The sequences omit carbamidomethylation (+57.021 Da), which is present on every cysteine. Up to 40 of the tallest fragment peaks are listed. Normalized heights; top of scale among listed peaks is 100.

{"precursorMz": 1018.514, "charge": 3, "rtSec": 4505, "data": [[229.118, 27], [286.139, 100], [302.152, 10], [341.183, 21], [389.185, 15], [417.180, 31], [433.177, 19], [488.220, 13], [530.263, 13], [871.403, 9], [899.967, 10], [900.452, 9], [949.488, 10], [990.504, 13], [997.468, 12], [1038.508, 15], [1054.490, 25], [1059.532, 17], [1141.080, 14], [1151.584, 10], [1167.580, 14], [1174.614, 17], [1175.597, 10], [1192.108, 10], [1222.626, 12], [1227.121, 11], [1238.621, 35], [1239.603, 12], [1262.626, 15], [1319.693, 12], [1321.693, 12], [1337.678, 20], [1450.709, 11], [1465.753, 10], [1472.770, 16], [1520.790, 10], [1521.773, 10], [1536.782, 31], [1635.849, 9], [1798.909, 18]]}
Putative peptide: DLGMIAATYGYVYVAQVAIGADKNQFM(ox)K, 99%
PTMs: oxidation on M27 | Monoisotopic mass: 3052.5038 Da | Intensity explained: 71% | Cleavages seen: 17 of 27 | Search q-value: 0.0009 | Neutral mass: 3052.520 Da | Order not fixed by the main ion series: D1-L2, A7-T8, G10-Y11, A21-K28
Peaks accounted for: {"229.118": "b2", "286.139": "b3", "302.152": "internal LGM", "389.185": "a4", "417.180": "b4", "530.263": "b5", "899.967": "y16^2", "949.488": "y17^2", "990.504": "y9-CH4SO", "997.468": "y8", "1054.490": "y9", "1059.532": "y19^2", "1141.080": "y20^2", "1167.580": "y10", "1174.614": "y11-CH4SO", "1227.121": "y22^2", "1238.621": "y11", "1262.626": "y23^2", "1319.693": "y12-H2O", "1337.678": "y12", "1465.753": "y13", "1536.782": "y14", "1635.849": "y15", "1798.909": "y16"}

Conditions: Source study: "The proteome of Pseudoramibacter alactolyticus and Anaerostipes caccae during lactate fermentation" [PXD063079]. Organisms in this study: Anaerostipes caccae and Pseudoramibacter alactolyticus. Recorded for this sample: material: cells; time: mid-exponential phase. Proteolysis: trypsin. Tandem mass spectra were obtained on Q Exactive by means of HCD fragmentation.